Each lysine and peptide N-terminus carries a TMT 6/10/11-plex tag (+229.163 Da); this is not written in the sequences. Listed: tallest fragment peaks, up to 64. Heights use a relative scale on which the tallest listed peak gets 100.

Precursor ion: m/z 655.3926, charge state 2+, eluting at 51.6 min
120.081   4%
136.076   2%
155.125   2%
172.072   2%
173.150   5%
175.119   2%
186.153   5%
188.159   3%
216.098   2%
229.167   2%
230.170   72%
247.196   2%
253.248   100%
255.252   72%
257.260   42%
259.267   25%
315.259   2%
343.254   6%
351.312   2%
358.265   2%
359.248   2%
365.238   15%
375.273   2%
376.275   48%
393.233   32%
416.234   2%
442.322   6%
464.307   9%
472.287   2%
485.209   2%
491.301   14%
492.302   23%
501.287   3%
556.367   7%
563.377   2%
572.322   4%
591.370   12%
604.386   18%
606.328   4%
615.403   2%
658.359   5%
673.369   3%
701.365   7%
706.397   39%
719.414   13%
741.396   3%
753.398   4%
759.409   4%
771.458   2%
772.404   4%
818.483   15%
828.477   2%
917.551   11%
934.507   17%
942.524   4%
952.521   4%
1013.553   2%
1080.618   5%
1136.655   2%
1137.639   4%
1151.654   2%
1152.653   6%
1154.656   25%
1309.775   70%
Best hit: YVVDIDK
P(correct): 0.99
Mods: only the fixed ones
Chemical formula: C55[13C]8H102N10[15N]2O17
Backbone bonds with an ion: 6 of 6
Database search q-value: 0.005
Protein match: 26S proteasome regulatory subunit 8 A (KIW84_072483, A0A9D4ZXA7)
Residues: 105-111
Order taken from the database: none
Explained peaks:
120.081   4% [n/a]
136.076   2% [immonium Y]
155.125   2% [n/a]
172.072   2% [n/a]
173.150   5% [n/a]
175.119   2% [n/a]
186.153   5% [n/a]
188.159   3% [n/a]
216.098   2% [n/a]
229.167   2% [n/a]
230.170   72% [intact tag]
247.196   2% [n/a]
253.248   100% [n/a]
255.252   72% [n/a]
257.260   42% [n/a]
259.267   25% [n/a]
315.259   2% [n/a]
343.254   6% [n/a]
351.312   2% [n/a]
358.265   2% [y1-H2O]
359.248   2% [y1-NH3]
365.238   15% [a1]
375.273   2% [n/a]
376.275   48% [y1]
393.233   32% [b1]
416.234   2% [n/a]
442.322   6% [n/a]
464.307   9% [a2]
472.287   2% [n/a]
485.209   2% [n/a]
491.301   14% [y2]
492.302   23% [b2]
501.287   3% [n/a]
556.367   7% [n/a]
563.377   2% [a3]
572.322   4% [n/a]
591.370   12% [b3]
604.386   18% [y3]
606.328   4% [n/a]
615.403   2% [n/a]
658.359   5% [n/a]
673.369   3% [n/a]
701.365   7% [n/a]
706.397   39% [b4]
719.414   13% [y4]
741.396   3% [n/a]
753.398   4% [n/a]
759.409   4% [n/a]
771.458   2% [n/a]
772.404   4% [n/a]
818.483   15% [y5]
828.477   2% [n/a]
917.551   11% [y6]
934.507   17% [b6]
942.524   4% [n/a]
952.521   4% [n/a]
1013.553   2% [n/a]
1080.618   5% [n/a]
1136.655   2% [n/a]
1137.639   4% [n/a]
1151.654   2% [n/a]
1152.653   6% [n/a]
1154.656   25% [n/a]
1309.775   70% [p]

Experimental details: The specimen is from Lathyrus oleraceus subsp. oleraceus. Experimental condition: material: seed protein isolate. The digest was prepared with trypsin. Instrument used: Q Exactive.